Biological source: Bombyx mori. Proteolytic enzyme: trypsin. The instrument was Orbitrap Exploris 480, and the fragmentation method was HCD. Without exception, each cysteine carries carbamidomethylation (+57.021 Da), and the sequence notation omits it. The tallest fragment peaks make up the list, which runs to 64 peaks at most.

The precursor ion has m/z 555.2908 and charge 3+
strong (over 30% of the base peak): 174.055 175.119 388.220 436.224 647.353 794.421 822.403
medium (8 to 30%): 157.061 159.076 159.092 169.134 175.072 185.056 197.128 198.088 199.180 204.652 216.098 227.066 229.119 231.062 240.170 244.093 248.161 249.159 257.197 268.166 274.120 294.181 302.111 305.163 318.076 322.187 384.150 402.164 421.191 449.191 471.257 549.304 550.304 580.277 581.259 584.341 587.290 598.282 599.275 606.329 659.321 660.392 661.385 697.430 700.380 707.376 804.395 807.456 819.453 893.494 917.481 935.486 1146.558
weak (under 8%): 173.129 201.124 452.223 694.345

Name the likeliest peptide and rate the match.
NEGTLTIIDTGIGMTK - 99%

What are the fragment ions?
216.10  a(2)
227.07  b(2)-NH3
244.09  b(2)
248.16  y(2)
384.15  b(4)-H2O
402.16  b(4)
436.22  y(4)
549.30  y(5)
598.28  b(6)-H2O
599.28  b(6)-NH3
606.33  y(6)
707.38  y(7)
804.40  y(8)-H2O
822.40  y(8)
917.48  y(9)-H2O
935.49  y(9)

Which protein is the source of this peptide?
Heat shock protein 83 (Hsp83, Q9BLC5), residues 80 to 95; the same sequence is also encoded elsewhere (other genes: 1).

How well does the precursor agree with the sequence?
The calculated m/z comes out at 555.2906, for an error of +0.4 ppm.

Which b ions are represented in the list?
b2 and b4.

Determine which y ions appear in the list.
y2, y4, y5, y6, y7, y8 and y9.